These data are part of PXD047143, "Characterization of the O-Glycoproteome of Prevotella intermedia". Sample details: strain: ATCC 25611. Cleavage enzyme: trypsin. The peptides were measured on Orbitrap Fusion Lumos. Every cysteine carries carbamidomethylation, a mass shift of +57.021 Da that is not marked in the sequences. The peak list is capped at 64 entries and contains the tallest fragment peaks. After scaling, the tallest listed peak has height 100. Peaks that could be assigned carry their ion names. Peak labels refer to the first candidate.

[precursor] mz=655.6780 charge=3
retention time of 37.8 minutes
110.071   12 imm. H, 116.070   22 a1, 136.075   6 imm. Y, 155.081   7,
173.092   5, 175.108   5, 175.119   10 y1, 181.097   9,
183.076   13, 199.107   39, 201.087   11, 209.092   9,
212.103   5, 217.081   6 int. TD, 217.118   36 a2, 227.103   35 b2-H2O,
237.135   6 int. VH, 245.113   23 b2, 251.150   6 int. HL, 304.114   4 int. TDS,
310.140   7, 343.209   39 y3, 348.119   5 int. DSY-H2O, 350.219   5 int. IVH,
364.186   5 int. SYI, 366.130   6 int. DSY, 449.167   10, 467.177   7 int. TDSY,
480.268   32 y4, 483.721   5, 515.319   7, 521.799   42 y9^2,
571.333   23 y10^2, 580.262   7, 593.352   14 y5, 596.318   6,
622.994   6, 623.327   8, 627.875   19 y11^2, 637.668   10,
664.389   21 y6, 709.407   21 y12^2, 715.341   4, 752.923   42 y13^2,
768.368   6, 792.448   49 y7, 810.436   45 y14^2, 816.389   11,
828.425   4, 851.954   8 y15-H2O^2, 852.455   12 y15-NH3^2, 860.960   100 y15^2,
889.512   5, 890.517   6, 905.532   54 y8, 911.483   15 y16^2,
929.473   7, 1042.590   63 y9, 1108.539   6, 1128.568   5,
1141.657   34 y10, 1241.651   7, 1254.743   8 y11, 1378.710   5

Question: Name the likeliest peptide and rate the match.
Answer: (ac)-TTTDSYIVHLQAIHPAR
Reliability: 85%

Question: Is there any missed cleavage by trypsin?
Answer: Count: 0.

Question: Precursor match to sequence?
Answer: Calculation gives m/z 655.6778, hence an error of +0.3 ppm.

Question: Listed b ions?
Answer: b2.